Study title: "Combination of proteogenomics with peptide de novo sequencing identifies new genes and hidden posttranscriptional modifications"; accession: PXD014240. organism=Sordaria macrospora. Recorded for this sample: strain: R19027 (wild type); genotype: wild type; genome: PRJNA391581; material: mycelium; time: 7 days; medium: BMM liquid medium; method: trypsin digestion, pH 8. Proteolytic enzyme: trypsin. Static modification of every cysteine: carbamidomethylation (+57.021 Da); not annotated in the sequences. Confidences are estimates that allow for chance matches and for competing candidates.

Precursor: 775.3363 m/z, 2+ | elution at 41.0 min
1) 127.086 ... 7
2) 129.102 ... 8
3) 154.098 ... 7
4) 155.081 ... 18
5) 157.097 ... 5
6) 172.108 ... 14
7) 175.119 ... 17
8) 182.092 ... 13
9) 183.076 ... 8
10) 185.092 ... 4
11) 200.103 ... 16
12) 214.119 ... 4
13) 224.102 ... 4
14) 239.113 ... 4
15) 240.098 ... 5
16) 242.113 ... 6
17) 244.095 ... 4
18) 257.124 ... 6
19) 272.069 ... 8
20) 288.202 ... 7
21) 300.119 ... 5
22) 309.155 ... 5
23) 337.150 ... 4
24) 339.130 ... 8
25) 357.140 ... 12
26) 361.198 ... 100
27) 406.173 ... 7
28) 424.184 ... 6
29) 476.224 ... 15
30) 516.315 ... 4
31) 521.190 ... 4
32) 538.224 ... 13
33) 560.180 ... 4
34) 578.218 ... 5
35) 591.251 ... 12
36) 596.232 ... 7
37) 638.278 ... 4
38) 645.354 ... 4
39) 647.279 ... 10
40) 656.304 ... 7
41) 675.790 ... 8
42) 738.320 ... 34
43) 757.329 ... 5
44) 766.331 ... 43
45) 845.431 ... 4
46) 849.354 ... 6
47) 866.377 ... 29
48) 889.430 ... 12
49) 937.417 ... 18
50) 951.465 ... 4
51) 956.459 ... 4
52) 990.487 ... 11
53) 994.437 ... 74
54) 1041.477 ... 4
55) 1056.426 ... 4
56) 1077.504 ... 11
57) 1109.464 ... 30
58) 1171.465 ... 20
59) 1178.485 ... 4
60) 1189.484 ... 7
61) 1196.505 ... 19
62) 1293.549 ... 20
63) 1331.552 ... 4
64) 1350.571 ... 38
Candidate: QAGPSDGAQFDDWR
Estimated confidence: 0.99
PTMs: none; Chemical formula: C66H92N20O24; Theoretical neutral mass: 1548.6593 Da; Cleavages seen: 12 of 13; Protein match: Streptomycin biosynthesis protein StrI (SMACR_04219, A0A8S8ZR15); Protein's organism: Sordaria macrospora; Precursor neutral mass: 1548.658 Da; Termini: one end was not made by the enzyme
Peak assignments:
  127.09 internal GP-28
  155.08 internal GP
  157.10 internal PS-28
  172.11 a2
  175.12 y1
  182.09 b2-18
  183.08 b2-17
  185.09 internal PS
  200.10 b2
  224.10 internal GPS-18
  239.11 b3-18
  240.10 b3-17
  242.11 internal GPS
  244.10 internal DGA
  257.12 b3
  300.12 internal PSD
  337.15 b4-17
  357.14 internal GPSD
  361.20 y2
  424.18 b5-17
  476.22 y3
  538.22 b6-18
  591.25 y4
  596.23 b7-17
  638.28 y11-18^2
  647.28 y11^2
  675.79 y12^2
  738.32 y5
  766.33 precursor-18^2
  849.35 y6-17
  866.38 y6
  937.42 y7
  994.44 y8
  1109.46 y9
  1171.47 b12-18
  1178.49 y10-18
  1189.48 b12
  1196.51 y10
  1293.55 y11
  1350.57 y12